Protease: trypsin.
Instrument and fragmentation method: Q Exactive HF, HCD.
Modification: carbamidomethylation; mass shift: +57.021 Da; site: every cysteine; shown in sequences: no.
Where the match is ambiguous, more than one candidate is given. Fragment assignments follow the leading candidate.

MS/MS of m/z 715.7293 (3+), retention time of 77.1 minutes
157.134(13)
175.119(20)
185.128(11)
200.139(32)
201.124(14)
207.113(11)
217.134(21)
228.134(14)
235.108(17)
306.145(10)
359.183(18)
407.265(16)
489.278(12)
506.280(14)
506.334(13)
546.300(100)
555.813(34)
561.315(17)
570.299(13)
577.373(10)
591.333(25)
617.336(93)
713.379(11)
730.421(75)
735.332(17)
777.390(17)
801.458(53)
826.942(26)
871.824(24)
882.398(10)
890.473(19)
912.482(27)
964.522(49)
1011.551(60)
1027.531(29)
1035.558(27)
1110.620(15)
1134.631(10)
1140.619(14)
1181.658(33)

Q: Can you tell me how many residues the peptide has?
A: 21 residues.

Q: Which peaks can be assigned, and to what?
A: {"int. LA-CO": 157.134, "y1": 175.119, "int. LA": 185.128, "int. VT": 201.124, "int. AY-CO": 207.113, "int. AY": 235.108, "a3": 306.145, "int. PPLV": 407.265, "y4": 489.278, "int. PPLVV": 506.334, "y5": 546.300, "int. PPLVVA": 577.373, "y6": 617.336, "y7": 730.421, "y8": 801.458, "b9": 912.482, "y9": 964.522, "b10": 1011.551, "y10": 1035.558, "b11": 1110.620, "y11": 1134.631, "b12": 1181.658}

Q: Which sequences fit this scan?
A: AN[+0.9840]FLASPPLVVAYAIAGNVTR (0.90)

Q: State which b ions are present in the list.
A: b9, b10, b11 and b12.

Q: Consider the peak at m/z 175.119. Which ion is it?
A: It is y1 at m/z 175.119: the last residue (R), charge 1+.